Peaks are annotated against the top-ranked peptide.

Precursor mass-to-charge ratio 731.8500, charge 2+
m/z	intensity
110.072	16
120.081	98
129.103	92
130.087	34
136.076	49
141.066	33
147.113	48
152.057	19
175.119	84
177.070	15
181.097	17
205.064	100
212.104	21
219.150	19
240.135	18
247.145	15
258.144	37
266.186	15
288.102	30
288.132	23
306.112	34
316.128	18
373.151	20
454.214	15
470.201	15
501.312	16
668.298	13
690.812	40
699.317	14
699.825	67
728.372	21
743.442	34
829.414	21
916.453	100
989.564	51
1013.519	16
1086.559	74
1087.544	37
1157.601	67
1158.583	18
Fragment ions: 175.12 is y1, 728.37 is y5, 829.41 is y6, 916.45 is y7, 1086.56 is y9, 1157.60 is y10, 205.06 is b2, 306.11 is b3, 141.07 is b2-CH4SO, 288.10 is b3-H2O, 177.07 is a2, 240.14 is GLS-H2O internal, 258.14 is GLS internal, 136.08 is immonium Y
Plausible peptides:
1. M[Oxidation]GTAGLSTYLYNR (prob. 0.90)
Modified residues: oxidation on M1 | Chemical formula: C63H99N17O21S | Matched intensity: 46% | Bond coverage: 7 of 12 | Species: Homo sapiens | Measured neutral mass: 1461.685 Da

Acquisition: Sampled organism(s): Homo sapiens. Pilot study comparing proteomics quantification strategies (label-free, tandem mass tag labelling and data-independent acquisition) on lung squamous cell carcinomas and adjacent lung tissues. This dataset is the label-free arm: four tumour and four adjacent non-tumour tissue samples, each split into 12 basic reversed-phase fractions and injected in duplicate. The sample: material: lung tissue; clinical group: lung squamous cell carcinoma tumor; method: label-free LC-MS/MS, Q Exactive, basic reversed-phase fractionation; fraction: bRPLC fraction 04. Fragmentation: HCD.